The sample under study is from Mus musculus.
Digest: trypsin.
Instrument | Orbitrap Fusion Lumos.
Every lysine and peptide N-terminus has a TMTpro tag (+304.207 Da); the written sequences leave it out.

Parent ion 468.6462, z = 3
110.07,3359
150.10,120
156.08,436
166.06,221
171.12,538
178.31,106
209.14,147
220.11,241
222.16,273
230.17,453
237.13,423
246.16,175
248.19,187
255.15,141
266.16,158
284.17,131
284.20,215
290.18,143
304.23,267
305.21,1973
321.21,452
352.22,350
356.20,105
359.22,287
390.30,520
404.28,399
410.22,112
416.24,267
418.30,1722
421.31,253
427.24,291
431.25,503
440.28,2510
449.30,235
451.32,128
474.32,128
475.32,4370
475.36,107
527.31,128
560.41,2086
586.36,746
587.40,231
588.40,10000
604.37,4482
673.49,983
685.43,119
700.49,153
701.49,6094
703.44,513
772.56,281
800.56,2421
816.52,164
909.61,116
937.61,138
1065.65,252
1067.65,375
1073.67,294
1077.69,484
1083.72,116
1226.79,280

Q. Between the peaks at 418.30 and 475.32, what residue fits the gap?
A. The two peaks differ by 57.02; this matches glycine (G), residue mass 57.02.

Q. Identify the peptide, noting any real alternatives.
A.
1. IGLIVH[Oxidation]K: 0.90

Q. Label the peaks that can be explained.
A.
588.40  b3
701.49  b4
604.37  y2
475.32  b2
110.07  imm(H)
800.56  b5
560.41  a3
305.21  tag ion
418.30  b1
673.49  a4
586.36  y2-H2O
390.30  a1
703.44  y3
352.22  y3 2+
772.56  a5
284.20  int GLI
816.52  y4
451.32  y1
685.43  y3-H2O

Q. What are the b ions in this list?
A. b1, b2, b3, b4 and b5.

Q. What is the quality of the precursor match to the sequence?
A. The m/z should be 468.6458 in theory, so the error is +0.8 ppm.